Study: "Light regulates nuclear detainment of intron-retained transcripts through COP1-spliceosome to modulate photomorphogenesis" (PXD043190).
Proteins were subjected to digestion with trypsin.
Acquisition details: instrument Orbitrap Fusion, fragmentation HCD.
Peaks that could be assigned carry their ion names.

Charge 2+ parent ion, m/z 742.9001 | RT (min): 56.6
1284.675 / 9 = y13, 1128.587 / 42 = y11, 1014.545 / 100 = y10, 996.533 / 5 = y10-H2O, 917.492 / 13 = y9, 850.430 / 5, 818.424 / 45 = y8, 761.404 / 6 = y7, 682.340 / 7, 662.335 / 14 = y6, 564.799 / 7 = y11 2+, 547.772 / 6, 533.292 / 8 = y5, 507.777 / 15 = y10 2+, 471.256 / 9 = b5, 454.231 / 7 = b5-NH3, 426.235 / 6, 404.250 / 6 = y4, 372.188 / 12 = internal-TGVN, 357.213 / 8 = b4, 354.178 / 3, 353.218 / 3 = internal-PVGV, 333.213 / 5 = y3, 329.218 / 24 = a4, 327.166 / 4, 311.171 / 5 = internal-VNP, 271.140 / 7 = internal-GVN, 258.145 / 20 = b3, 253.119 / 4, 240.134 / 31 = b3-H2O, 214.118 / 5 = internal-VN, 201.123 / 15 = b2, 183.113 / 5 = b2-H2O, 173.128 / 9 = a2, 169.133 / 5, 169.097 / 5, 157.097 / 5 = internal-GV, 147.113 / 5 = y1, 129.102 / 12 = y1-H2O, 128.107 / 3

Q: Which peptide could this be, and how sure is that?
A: VTGVNPVGVEEASVK [0.99]

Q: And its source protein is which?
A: Histone deacetylase 19 (HDA19, O22446), residues 468 to 482.

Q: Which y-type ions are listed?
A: y1, y3, y4, y5, y6, y7, y8, y9, y10, y11 and y13.